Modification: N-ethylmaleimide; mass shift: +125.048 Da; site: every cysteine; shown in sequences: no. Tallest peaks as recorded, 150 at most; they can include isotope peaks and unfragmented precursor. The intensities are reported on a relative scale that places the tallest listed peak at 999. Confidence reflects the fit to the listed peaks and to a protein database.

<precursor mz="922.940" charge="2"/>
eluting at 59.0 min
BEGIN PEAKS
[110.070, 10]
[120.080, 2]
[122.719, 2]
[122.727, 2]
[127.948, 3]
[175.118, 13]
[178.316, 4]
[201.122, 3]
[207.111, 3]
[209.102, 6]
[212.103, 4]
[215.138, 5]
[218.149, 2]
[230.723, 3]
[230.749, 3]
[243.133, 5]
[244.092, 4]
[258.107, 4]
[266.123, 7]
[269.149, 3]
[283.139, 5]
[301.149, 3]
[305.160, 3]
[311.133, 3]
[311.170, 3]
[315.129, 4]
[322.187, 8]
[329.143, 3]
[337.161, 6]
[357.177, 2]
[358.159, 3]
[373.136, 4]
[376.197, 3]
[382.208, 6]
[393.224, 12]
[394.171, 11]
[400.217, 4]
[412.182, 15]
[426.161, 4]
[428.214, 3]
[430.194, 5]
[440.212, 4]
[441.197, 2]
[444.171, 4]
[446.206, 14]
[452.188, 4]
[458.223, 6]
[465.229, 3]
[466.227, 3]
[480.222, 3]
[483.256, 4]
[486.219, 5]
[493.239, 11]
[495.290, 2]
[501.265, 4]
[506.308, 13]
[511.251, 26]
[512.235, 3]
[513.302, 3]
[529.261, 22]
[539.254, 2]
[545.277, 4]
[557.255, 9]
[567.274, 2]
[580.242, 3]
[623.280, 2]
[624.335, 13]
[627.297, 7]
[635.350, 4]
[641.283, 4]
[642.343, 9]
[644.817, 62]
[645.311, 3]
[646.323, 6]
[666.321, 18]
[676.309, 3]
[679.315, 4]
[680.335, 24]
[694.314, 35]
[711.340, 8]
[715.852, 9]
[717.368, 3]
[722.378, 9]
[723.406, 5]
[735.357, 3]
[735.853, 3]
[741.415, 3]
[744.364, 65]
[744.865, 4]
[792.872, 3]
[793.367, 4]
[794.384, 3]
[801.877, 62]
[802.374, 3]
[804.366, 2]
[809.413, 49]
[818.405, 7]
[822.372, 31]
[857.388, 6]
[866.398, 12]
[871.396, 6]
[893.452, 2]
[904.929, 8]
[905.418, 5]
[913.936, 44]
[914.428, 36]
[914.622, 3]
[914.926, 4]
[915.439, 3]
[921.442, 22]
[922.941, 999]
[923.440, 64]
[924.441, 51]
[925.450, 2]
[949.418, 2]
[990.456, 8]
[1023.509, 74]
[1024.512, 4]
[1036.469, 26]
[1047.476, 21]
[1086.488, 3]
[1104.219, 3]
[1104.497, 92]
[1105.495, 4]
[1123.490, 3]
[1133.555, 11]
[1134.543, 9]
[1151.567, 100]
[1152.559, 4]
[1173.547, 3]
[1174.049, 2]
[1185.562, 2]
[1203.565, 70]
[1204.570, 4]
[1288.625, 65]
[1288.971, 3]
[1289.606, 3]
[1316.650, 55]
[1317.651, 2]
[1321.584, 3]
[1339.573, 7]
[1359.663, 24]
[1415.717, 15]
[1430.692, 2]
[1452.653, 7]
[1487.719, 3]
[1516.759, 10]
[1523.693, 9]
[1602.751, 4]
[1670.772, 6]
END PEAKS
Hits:
1. LEDGAAHQVDSSELAFR (confidence 99%)
Mods: none
Calculated monoisotopic mass: 1843.8701 Da
Cleavages seen: 15 of 16
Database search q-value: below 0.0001
Peptide ends: one end was not made by the enzyme
Stretches of unproven order: V9-D10
Matched peaks: 922.941 (prec 2+), 1151.567 (y10), 1023.509 (y9), 744.364 (y14 2+), 1288.625 (y11), 923.440 (prec 2+ 13C), 644.817 (y11 2+), 801.877 (y15 2+), 809.413 (y7), 913.936 (prec-H2O 2+), 694.314 (b7), 822.372 (b8), 1036.469 (b10), 680.335 (y12 2+), 1359.663 (y12), 529.261 (a6), 666.321 (a7), 506.308 (y4), 175.118 (y1), 866.398 (y16 2+), 393.224 (y3), 1133.555 (y10-H2O), 110.070 (imm(H)), 1523.693 (b15), 715.852 (y13 2+), 1134.543 (y10-NH3), 722.378 (y6), 557.255 (b6), 322.187 (y2), 1339.573 (b13), 266.123 (internal HQ), 1452.653 (b14), 337.161 (internal AHQ), 458.223 (a5), 209.102 (internal AH), 1670.772 (b16), 857.388 (y16-H2O 2+), 243.133 (b2), 486.219 (b5), 430.194 (internal QVDS), 215.138 (a2), 244.092 (internal DGA), 1024.512 (y9 13C), 1602.751 (y15), 373.136 (internal EDGA), 635.350 (y5), 744.865 (y14 2+ 13C), 315.129 (internal DGAA), 793.367 (y15-NH3 2+), 305.160 (y2-NH3), 358.159 (b3), 735.357 (y14-H2O 2+), 802.374 (y15 2+ 13C), 480.222 (internal HQVD), 676.309 (b7-H2O), 1123.490 (b11), 792.872 (y15-H2O 2+), 1487.719 (y14), 376.197 (y3-NH3), 735.853 (y14-H2O 2+ 13C), 1430.692 (y13), 120.080 (imm(F)), 804.366 (b8-H2O)

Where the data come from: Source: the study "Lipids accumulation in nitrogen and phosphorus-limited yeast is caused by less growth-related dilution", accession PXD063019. Species listed for the study: Yarrowia lipolytica and Rhodotorula toruloides. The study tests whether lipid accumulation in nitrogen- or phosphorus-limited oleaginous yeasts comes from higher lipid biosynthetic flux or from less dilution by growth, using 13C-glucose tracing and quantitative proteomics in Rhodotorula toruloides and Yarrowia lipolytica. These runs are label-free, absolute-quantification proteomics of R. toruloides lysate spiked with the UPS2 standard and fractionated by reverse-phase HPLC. The sample: strain: IFO0880; material: cells; method: label-free data-dependent acquisition, Orbitrap Fusion Lumos. Enzyme used for proteolysis: trypsin. Which fragmentation method? HCD.